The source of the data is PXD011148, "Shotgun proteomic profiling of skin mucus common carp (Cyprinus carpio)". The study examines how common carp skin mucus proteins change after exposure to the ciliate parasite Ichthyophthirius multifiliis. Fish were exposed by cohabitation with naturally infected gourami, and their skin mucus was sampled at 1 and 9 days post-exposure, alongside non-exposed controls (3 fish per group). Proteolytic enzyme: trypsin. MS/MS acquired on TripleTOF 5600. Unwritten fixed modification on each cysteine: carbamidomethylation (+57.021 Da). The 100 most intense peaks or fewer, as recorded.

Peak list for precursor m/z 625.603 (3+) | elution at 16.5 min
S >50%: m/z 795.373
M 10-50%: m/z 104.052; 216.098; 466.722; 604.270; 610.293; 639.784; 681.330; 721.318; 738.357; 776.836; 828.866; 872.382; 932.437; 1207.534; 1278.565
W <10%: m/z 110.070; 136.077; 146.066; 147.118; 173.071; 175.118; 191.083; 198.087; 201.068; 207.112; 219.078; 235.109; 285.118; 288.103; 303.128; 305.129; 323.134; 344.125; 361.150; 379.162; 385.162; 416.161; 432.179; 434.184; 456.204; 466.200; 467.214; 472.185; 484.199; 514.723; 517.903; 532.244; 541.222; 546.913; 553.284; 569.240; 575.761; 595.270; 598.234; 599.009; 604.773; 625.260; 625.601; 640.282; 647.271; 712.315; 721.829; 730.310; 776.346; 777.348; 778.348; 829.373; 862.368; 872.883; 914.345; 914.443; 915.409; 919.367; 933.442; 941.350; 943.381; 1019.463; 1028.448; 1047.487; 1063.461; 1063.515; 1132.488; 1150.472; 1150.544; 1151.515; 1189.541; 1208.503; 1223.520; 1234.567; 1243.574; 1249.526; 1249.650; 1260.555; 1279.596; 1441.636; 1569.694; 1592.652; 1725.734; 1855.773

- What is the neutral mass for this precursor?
  Neutral mass: 1873.787 Da; formula: (m/z − 1.00728) × 3.

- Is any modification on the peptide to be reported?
  None to report.

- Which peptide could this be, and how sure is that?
  MSSQYAGSMHGGAGGYGTR
Estimated confidence: almost certain, 99%

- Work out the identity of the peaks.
  imm M 104.052 | imm H 110.070 | imm Y 136.077 | y1 175.118 | a2 191.083 | internal SQ-H2O 198.087 | b2-H2O 201.068 | internal YA-CO 207.112 | internal SQ 216.098 | b2 219.078 | internal YA 235.109 | b3-H2O 288.103 | internal SQY-H2O 361.150 | internal SQY 379.162 | b4-H2O 416.161 | y10^2+ 466.722 | y11^2+ 532.244 | y5 553.284 | y12^2+ 575.761 | y13-H2O^2+ 595.270 | y13^2+ 604.270 | y13^2+ iso1 604.773 | y6 610.293 | prec^3+ 625.601 | y14^2+ 639.784 | y14^2+ iso1 640.282 | y7 681.330 | y15-H2O^2+ 712.315 | y15^2+ 721.318 | y8 738.357 | y16-H2O^2+ 776.346 | y16-NH3^2+ 776.836 | y9 795.373 | y17^2+ 828.866 | y17^2+ iso1 829.373 | y18^2+ 872.382 | y18^2+ iso1 872.883 | y10-H2O 914.443 | y10-NH3 915.409 | y10 932.437 | y10 iso1 933.442 | b9 943.381 | y11 1063.461 | y12-H2O 1132.488 | y13-H2O 1189.541 | y13 1207.534 | y14-H2O 1260.555 | y14 1278.565 | y15 1441.636 | y16 1569.694 | y18-H2O 1725.734

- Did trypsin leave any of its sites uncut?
  Missed sites: 0.

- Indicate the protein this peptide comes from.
  Keratin 91 (LOC109112079, A0A8C1M4Z8), residues 34 to 52 (not unique: other genes encoding it, 7).

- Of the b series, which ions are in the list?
  b2 and b9.